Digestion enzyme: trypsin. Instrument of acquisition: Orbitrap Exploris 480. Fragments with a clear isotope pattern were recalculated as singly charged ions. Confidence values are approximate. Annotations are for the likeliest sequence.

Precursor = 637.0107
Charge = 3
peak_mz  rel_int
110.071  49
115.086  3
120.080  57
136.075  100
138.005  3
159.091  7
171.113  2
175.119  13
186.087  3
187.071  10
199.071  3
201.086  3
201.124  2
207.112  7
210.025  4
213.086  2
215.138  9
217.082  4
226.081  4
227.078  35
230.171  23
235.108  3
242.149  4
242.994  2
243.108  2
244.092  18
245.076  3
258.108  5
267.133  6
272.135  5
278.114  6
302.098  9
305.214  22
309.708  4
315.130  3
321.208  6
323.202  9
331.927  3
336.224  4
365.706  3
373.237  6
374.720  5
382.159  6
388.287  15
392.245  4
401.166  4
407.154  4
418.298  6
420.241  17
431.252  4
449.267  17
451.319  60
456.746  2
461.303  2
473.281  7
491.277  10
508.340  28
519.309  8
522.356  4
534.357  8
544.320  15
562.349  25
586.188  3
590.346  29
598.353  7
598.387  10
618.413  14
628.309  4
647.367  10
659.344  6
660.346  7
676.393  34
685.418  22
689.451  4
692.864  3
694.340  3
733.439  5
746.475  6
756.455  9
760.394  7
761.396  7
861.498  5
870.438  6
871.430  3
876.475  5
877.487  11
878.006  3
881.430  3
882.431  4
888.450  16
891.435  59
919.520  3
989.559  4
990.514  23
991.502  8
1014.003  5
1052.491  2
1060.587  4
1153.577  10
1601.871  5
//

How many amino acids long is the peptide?
Residue count: 12.

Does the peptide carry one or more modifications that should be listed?
Yes, specifically a TMTpro tag on the N-terminus and a TMTpro tag on K12.

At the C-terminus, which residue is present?
Residue: lysine (K).

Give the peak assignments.
451.319 is y1, 598.387 is y2, 685.418 is y3, 756.455 is y4, 919.520 is y5, 660.346 is y9^2, 420.241 is b1, 491.277 is b2, 590.346 is b3, 647.367 is b4, 891.435 is b6, 990.514 is b7, 1153.577 is b8, 392.245 is a1, 562.349 is a3, 171.113 is int AV, 187.071 is int GE, 207.112 is int YA-CO, 217.082 is int ED-CO, 235.108 is int YA, 245.076 is int ED, 302.098 is int GED, 401.166 is int VGED, 120.080 is imm. F, 136.075 is imm. Y, 305.214 is tag ion

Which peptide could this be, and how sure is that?
* (tmtpro)-DAVGEDVYASFK(tmtpro) 99%